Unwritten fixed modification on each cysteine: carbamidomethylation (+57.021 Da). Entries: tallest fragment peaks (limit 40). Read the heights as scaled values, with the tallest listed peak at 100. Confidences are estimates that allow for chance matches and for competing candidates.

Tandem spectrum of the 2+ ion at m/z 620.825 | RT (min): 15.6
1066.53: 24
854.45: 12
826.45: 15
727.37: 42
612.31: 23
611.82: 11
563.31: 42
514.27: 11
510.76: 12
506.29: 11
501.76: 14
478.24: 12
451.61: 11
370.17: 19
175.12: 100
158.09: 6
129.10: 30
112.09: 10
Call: DNKRPSGVPDR
Confidence: 99%
Explained intensity: 80%
Bond coverage: 5 of 10
Protein: Immmunoglobulin lambda light chain variable region (IGL, A0A0A1E998)
Organism: Equus caballus
Matched peaks:
immonium R-17	112.09
y1-17	158.09
y1	175.12
y3-17	370.17
y9^2+	506.29
b4	514.27
y10^2+	563.31
precursor-18^2+	611.82
precursor-17^2+	612.31
y7	727.37
a8	826.45
b8	854.45
b10	1066.53

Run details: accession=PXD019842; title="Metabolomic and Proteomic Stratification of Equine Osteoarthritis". The sample analysed here came from Equus caballus. The sample: material: synovial fluid; extract: native (no depletion). Digestion: trypsin. Spectra were acquired on Q Exactive.